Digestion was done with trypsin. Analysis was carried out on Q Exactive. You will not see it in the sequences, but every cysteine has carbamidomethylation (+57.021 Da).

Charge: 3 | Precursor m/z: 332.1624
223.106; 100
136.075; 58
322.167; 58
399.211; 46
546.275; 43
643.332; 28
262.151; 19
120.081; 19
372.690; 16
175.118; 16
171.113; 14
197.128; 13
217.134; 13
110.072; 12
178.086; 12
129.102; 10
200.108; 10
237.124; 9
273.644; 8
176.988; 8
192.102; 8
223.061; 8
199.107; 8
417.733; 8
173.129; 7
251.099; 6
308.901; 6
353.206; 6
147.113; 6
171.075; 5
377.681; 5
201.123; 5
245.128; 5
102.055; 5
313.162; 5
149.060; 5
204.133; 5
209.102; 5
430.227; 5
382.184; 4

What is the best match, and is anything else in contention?
* SYTPFHSR	high, 99%

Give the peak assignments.
223.106 -> a2, 136.075 -> Y immonium, 322.167 -> y5²⁺, 399.211 -> y3, 546.275 -> y4, 643.332 -> y5, 262.151 -> y2, 120.081 -> F immonium, 372.690 -> y6²⁺, 175.118 -> y1, 171.113 -> int. TP-CO, 110.072 -> H immonium, 200.108 -> y3²⁺, 273.644 -> y4²⁺, 199.107 -> int. TP, 251.099 -> b2, 245.128 -> y2-NH3, 313.162 -> y5-H2O²⁺, 382.184 -> y3-NH3

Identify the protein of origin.
Protein CotJA (cotJA, Q45536), residues 12 to 19.

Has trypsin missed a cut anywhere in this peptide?
No missed sites.

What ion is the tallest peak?
The signal at m/z 223.106 corresponds to a2, namely the first 2 residues (SY), charge 1+, minus CO.